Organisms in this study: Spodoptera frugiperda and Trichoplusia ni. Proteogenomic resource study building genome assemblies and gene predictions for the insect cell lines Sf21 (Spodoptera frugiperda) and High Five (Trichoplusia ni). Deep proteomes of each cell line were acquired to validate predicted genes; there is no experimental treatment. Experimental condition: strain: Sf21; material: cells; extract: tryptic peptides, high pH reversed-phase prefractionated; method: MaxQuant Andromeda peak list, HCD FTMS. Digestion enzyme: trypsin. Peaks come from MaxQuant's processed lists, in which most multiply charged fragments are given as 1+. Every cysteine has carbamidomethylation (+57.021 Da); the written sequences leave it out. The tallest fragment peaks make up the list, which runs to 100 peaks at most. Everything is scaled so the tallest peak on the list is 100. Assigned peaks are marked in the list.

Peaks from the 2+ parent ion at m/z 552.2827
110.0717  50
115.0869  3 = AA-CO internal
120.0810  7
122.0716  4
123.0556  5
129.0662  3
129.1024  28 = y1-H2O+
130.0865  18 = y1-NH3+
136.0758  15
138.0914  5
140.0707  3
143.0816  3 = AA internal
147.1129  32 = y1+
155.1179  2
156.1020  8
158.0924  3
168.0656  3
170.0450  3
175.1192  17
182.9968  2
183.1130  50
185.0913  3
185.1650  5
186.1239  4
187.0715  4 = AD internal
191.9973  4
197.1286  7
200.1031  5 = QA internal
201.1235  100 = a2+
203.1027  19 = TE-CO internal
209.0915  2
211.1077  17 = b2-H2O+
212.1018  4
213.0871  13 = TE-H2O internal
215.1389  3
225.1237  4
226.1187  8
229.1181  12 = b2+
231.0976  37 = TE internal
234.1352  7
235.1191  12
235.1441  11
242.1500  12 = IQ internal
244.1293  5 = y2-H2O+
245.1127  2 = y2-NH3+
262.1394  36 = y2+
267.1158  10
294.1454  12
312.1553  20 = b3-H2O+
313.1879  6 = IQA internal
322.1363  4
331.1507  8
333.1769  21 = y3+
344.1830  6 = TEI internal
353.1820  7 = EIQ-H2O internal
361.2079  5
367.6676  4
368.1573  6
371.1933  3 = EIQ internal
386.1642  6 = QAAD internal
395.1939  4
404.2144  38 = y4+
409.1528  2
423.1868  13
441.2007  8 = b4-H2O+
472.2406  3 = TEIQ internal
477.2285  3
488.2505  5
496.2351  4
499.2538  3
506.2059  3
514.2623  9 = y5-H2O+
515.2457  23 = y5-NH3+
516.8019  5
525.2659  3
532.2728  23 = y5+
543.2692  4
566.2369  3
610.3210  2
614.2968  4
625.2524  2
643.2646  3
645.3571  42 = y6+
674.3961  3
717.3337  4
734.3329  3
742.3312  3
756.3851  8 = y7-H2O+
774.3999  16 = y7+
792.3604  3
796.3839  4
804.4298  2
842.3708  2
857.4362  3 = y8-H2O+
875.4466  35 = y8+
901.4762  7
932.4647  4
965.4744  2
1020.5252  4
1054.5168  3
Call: EVTEIQAADK, almost certain
Precursor error: +0.2 ppm; Explained intensity: 60%; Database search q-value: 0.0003; Measured neutral mass: 1102.551 Da